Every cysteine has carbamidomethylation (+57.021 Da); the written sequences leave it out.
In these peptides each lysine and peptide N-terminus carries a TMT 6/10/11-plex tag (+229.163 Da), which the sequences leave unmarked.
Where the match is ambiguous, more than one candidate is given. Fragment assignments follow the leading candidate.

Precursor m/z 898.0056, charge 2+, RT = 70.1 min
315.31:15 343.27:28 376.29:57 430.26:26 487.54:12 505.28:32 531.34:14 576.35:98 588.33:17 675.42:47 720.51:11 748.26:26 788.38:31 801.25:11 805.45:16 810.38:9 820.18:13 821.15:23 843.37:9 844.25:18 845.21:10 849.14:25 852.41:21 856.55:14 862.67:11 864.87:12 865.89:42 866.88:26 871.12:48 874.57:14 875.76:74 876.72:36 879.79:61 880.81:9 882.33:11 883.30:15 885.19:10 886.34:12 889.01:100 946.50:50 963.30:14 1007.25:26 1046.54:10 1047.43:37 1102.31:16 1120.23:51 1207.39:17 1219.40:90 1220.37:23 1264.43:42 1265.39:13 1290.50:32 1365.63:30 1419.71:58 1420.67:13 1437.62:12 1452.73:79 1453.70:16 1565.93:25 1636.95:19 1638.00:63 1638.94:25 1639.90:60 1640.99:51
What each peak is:
376.29,y1 +K
505.28,y2 +E
576.35,y3 +A
675.42,y4 +V
788.38,y5 +L
946.50,y7 +GT
1047.43,y8 +T
1207.39,y9 +C
1264.43,y10 +G
1365.63,y11 +T
1452.73,y12 +S
343.27,b1 +L
430.26,b2 +S
531.34,b3 +T
588.33,b4 +G
748.26,b5 +C
849.14,b6 +T
1007.25,b8 +GT
1219.40,b10 +LV
1290.50,b11 +A
1419.71,b12 +E
315.31,a1
889.01,precursor-H2O 2+
1220.37,b10 isotope
1265.39,y10 isotope
1420.67,b12 isotope
1453.70,y12 isotope
Rank 1: LSTGCTGTLVAEK
Estimated probability: 99%
Other possibilities: n/a
Calculated monoisotopic mass: 1793.9963 Da
Share of listed intensity explained: 54%
Bonds covered: 11 of 12
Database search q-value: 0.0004
Protein match: Serine protease 23 (PRSS23, O95084)
Order taken from the database: G7-T8

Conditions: organism=Homo sapiens. For digestion, trypsin was used. For these measurements the instrument was Orbitrap Fusion and fragmentation was done by CID. Fragments were measured at unit resolution, so match them within 0.5 m/z.